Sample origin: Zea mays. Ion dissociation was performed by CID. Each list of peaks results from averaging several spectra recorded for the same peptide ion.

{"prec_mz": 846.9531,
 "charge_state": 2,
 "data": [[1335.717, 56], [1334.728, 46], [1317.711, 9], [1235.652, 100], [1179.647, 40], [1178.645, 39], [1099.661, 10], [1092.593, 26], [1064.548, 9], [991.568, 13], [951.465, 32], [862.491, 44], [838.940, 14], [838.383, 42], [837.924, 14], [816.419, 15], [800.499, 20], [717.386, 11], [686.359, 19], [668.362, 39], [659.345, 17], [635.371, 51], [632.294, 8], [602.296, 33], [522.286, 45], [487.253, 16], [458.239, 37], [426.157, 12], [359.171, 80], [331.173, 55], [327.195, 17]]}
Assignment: AMGVVGSTQNILDFIK - confident
Mods: none; Molecular formula: C75H125N19O23S; Bonds covered: 8 of 15
Peak identities:
522.286  y4
635.371  y5
862.491  y7
1178.645  y10
1235.652  y11
1334.728  y12
717.386  y13^2+
359.171  b4
458.239  b5
602.296  b7
1317.711  y12-NH3
659.345  y12-NH3^2+
331.173  a4
837.924  prec-H2O^2+
1179.647  y10 M+1
1335.717  y12 M+1